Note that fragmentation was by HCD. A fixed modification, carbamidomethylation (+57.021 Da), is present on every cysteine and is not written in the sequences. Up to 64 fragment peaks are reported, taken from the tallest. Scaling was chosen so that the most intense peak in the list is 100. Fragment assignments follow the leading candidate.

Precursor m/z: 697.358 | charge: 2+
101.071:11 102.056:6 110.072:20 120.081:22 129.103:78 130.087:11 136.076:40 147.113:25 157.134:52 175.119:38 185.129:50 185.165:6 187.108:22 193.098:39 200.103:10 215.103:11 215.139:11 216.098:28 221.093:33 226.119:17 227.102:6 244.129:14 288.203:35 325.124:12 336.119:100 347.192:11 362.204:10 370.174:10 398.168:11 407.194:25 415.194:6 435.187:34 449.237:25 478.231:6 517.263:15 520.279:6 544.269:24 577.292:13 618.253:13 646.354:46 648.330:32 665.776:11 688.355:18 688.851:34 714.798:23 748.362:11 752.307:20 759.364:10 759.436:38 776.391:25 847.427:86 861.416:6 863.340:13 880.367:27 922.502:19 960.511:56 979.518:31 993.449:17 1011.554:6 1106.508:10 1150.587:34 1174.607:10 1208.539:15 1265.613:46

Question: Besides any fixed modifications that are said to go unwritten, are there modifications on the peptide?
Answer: Modifications to report: none.

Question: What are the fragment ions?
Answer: y1 +R 175.119, y2 +L 288.203, y6 646.354, y7 +I 759.436, y8 +Y 922.502, y9 +G 979.518, y11 +GN 1150.587, y12 +D 1265.613, b2 +KD 244.129, b4 +GN 415.194, b7 +GYI 748.362, b11 1106.508, b2-H2O 226.119, b2-NH3 227.102, b4-NH3 398.168, b6-NH3 618.253, parent-H2O^2 688.355, parent-NH3^2 688.851, E immonium 102.056, Y immonium 136.076

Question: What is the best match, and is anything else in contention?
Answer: KDGNGYISAAELR (confident, 99%)

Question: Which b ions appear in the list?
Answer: b2, b4, b7 and b11.

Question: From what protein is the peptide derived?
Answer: Calmodulin-1 (CALM1, P0DP23), residues 95 to 107 (not unique: other genes encoding it, 2).

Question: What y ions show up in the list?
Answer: y1, y2, y6, y7, y8, y9, y11 and y12.